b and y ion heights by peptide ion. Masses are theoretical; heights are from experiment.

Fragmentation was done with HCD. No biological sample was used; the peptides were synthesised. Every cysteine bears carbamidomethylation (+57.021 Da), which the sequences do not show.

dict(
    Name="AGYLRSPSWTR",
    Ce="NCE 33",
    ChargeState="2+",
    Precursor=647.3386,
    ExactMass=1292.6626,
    peak_list=[(129.066,5,"b2"),(175.119,100,"y1"),(276.167,13,"y2"),(292.129,58,"b3"),(405.213,7,"b4"),(462.246,6,"y3"),(501.778,11,"y8++"),(509.759,3,"b9++"),(549.278,5,"y4"),(560.283,4,"b10++"),(561.314,30,"b5"),(583.309,6,"y9++"),(611.820,3,"y10++"),(646.331,75,"y5"),(733.363,97,"y6"),(832.431,36,"b8"),(889.464,3,"y7"),(1018.510,28,"b9"),(1119.558,27,"b10")]
)

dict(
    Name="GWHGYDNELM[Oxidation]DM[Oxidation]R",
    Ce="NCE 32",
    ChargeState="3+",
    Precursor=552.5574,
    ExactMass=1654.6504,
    peak_list=[(175.119,9,"y1"),(219.094,1,"y3++"),(292.612,10,"y4++"),(322.154,49,"y2"),(349.154,15,"y5++"),(358.643,2,"b6++"),(381.167,19,"b3"),(413.675,1,"y6++"),(415.664,4,"b7++"),(437.181,39,"y3"),(438.188,18,"b4"),(480.186,8,"b8++"),(528.210,3,"y8++"),(536.728,1,"b9++"),(584.217,100,"y4"),(601.252,12,"b5"),(697.301,33,"y5"),(706.782,1,"y11++"),(716.279,28,"b6"),(826.343,4,"y6"),(830.322,30,"b7"),(940.386,1,"y7"),(959.364,54,"b8"),(1055.413,4,"y8"),(1072.448,4,"b9")]
)

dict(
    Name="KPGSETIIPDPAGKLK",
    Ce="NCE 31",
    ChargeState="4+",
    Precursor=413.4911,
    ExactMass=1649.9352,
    peak_list=[(147.113,8,"y1"),(226.155,2,"b2"),(260.197,4,"y2"),(275.832,4,"y8+++"),(283.176,1,"b3"),(300.653,1,"b6++"),(307.205,43,"y6++"),(313.527,1,"y9+++"),(364.719,4,"y7++"),(370.208,1,"b4"),(388.292,1,"y3"),(413.245,68,"y8++"),(445.313,9,"y4"),(469.787,6,"y9++"),(499.251,5,"b5"),(516.350,10,"y5"),(526.329,1,"y10++"),(600.299,23,"b6"),(613.403,100,"y6"),(696.380,3,"b14++"),(713.383,31,"b7"),(728.430,15,"y7"),(825.483,5,"y8"),(826.467,3,"b8")]
)

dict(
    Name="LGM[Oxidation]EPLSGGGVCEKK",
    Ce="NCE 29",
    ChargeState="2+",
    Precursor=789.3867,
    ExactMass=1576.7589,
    peak_list=[(147.113,11,"y1"),(171.113,3,"b2"),(275.208,10,"y2"),(318.148,25,"b3"),(447.191,28,"b4"),(564.281,10,"y4"),(566.295,18,"y11++"),(663.349,4,"y5"),(704.334,5,"y13++"),(732.845,20,"y14++"),(744.360,9,"b7"),(777.392,5,"y7"),(834.414,27,"y8"),(921.446,32,"y9"),(1034.530,10,"y10"),(1131.583,100,"y11"),(1260.625,12,"y12")]
)